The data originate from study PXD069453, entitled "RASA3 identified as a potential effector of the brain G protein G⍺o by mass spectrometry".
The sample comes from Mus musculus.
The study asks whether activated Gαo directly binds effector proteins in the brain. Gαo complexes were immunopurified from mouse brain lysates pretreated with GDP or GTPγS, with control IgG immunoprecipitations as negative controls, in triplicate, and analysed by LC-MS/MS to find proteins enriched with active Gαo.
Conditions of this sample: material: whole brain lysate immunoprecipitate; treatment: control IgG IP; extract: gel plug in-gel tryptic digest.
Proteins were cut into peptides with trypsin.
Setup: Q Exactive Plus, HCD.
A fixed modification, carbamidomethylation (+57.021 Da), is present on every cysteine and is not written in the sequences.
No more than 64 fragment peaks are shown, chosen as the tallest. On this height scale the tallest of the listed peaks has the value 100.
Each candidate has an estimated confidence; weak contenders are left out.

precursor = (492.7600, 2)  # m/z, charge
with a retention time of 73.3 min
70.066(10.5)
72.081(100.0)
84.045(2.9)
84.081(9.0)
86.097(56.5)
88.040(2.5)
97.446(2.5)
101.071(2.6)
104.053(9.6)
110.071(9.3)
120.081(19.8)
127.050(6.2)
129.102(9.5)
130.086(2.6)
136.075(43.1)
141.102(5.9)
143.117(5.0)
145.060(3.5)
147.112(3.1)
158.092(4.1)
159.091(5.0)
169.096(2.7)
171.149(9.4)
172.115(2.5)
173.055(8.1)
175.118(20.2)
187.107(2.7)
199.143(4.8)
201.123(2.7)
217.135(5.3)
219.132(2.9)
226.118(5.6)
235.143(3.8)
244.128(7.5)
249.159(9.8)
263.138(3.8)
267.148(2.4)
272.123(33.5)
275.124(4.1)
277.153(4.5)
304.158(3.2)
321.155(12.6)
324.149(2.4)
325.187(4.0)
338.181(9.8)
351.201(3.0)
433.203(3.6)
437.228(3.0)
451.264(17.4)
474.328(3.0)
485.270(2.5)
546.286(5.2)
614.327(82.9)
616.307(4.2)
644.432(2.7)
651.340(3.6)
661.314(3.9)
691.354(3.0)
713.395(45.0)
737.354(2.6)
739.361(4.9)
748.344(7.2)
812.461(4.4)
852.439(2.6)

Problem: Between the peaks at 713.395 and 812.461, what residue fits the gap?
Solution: Difference 99.066, in line with valine (V) (residue mass 99.068).

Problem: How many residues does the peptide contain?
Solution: Residues: 8.

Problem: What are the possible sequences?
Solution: GDVVYIYR
How sure: secure, 99%

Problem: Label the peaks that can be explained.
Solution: 175.118: y1; 338.181: y2; 451.264: y3; 614.327: y4; 713.395: y5; 812.461: y6; 173.055: b2; 272.123: b3; 158.092: y1-17; 321.155: y2-17; 145.060: a2; 244.128: a3; 171.149: int VV-28; 199.143: int VV; 235.143: int VY-28; 249.159: int YI-28; 263.138: int VY; 277.153: int YI; 72.081: immonium V; 86.097: immonium L/I; 88.040: immonium D; 136.075: immonium Y